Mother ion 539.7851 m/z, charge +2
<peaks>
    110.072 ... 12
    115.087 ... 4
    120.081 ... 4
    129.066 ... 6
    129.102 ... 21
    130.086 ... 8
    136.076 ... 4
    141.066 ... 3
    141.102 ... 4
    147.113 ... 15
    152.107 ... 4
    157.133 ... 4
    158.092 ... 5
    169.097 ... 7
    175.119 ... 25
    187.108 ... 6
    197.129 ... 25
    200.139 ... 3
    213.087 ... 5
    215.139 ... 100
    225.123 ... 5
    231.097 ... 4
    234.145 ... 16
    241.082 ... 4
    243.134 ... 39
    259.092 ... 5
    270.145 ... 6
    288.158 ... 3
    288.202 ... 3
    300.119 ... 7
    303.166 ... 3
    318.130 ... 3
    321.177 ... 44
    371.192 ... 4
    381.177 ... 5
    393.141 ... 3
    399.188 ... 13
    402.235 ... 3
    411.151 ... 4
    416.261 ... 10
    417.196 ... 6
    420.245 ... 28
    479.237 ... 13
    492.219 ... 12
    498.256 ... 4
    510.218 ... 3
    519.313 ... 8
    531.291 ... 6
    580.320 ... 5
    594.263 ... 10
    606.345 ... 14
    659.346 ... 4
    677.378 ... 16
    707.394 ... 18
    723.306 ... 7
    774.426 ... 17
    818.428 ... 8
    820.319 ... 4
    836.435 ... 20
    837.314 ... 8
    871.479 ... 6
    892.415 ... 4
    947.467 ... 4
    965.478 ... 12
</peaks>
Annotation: 129.102: y1-H2O, 130.086: y1-NH3, 147.113: y1, 169.097: int(SV-H2O), 187.108: int(SV), 213.087: int(ET-H2O), 215.139: a2, 225.123: b2-H2O, 231.097: int(ET), 234.145: y2, 241.082: int(EE-H2O), 243.134: b2, 259.092: int(EE), 270.145: int(TSV-H2O), 288.158: int(TSV), 300.119: int(ETS-H2O), 303.166: y3-H2O, 318.130: int(ETS), 321.177: y3, 402.235: y4-H2O, 417.196: int(ETSV), 420.245: y4, 519.313: y5, 606.345: y6, 707.394: y7, 818.428: y8-H2O, 836.435: y8, 947.467: y9-H2O, 965.478: y9
Best hit: LEETSVVSSK
Estimated confidence: firm
Close rivals: -
PTMs: none; Chemical formula: C45H79N11O19; Calculated monoisotopic mass: 1077.5554 Da; Share of listed intensity explained: 61%; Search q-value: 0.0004; Taxon: Spodoptera frugiperda; Residues whose order the peaks leave open: none

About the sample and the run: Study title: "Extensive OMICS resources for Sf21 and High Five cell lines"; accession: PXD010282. Species listed for the study: Spodoptera frugiperda and Trichoplusia ni. Digested with trypsin. Where isotope peaks gave a fragment's charge, it was converted to its singly charged m/z.